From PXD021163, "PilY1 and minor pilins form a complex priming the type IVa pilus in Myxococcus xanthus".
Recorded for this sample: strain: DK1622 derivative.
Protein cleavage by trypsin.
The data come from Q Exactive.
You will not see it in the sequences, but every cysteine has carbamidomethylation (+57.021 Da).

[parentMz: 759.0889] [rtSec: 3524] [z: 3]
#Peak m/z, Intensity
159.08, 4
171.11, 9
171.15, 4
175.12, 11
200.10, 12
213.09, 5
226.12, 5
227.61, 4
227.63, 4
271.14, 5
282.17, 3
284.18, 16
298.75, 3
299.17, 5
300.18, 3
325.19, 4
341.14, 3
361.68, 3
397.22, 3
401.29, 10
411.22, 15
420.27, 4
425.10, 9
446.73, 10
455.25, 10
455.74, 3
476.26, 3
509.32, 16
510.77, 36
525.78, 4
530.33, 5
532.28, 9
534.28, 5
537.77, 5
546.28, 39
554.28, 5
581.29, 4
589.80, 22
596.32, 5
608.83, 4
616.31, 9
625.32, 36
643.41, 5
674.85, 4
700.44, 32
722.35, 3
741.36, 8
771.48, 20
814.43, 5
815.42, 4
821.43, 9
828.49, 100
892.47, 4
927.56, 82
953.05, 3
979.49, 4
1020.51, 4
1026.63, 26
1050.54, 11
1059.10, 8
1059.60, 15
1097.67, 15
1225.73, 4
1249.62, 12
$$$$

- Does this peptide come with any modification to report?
  None.

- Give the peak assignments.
  175.12 → y1 +R
401.29 → y3 +LL
530.33 → y4 +E
643.41 → y5 +L
700.44 → y6 +G
771.48 → y7 +A
828.49 → y8 +G
927.56 → y9 +V
1026.63 → y10 +V
1097.67 → y11 +A
1225.73 → y12 +Q
953.05 → y18++
1059.10 → y20++ +PD
159.08 → b2 +AS
979.49 → b9
1050.54 → b10 +A
525.78 → b10++
589.80 → b11++ +Q
1249.62 → b12 +A
625.32 → b12++
674.85 → b13++ +V
581.29 → b11-NH3++
616.31 → b12-H2O++
171.11 → internal-VA
200.10 → internal-AQ
213.09 → internal-PD
226.12 → internal-PQ
271.14 → internal-AQA
299.17 → internal-QVA
325.19 → internal-PQV
341.14 → internal-PDQ
1059.60 → y20++ iso1

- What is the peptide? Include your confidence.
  {"ASPDQRPQVAQAVVGAGLELLR": "confident, 99%"}

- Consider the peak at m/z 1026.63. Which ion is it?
  The ion y10 accounts for m/z 1026.63: the last 10 residues (VVGAGLELLR), charge 1+.